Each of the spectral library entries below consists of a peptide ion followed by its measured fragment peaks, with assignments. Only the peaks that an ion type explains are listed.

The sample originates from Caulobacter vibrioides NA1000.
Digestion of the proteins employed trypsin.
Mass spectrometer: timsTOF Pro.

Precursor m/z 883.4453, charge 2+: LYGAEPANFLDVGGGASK
249.156 10% a2
277.152 4% b2
283.139 2% PAN internal
334.176 12% b3
377.217 2% a4
405.212 6% b4
421.173 8% YGAE internal
430.211 2% PANF internal
476.248 12% y6
506.260 20% a5
516.244 4% b5-H2O
534.256 47% b5
543.289 1% PANFL internal
575.311 7% y7
672.838 1% y14-NH3(2+)
681.330 2% y14(2+)
690.344 13% y8
702.333 3% b7
716.857 2% y15(2+)
736.842 1% y16-NH3(2+)
803.426 6% y9
816.386 3% b8
826.900 4% y17(2+)
950.490 5% y10
1064.534 5% y11
1076.546 2% b10
1232.628 71% y13
1361.684 2% y14
1489.725 11% y16
1765.876 100% precursor
How sure: almost certain